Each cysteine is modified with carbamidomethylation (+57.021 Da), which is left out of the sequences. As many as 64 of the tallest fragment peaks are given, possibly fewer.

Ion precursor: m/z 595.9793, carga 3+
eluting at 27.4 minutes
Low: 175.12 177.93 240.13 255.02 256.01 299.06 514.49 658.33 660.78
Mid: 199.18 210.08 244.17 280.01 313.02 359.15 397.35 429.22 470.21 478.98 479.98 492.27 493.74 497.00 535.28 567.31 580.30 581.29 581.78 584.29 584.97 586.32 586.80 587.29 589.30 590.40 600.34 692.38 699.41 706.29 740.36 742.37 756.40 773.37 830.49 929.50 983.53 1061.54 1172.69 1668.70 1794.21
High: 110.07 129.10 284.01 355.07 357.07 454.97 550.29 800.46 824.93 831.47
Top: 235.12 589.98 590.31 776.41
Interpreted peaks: 244.17 y2; 600.34 y5; 699.41 y6; 800.46 y7; 929.50 y8; 776.41 y13^2; 824.93 y14^2; 550.29 y14^3; 235.12 b2; 429.22 b7^2; 493.74 b8^2; 658.33 b11^2; 129.10 y1-18; 740.36 b6-18; 589.98 prec-18^3; 590.31 prec-17^3; 110.07 imm H
Leading candidate: HPHEEKVETVEINPK (very high, 99%)
Modifications: none
Elemental formula: C78H124N22O26
Precursor error: +5.8 ppm
Share of listed intensity explained: 54%
Bond coverage: 8 of 14
From protein: POC1 centriolar protein homolog B (POC1B, Q8TC44)
Protein positions: 334-348
Precursor neutral mass: 1784.916 Da

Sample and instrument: Species sampled: Homo sapiens. Which fragmentation method? HCD.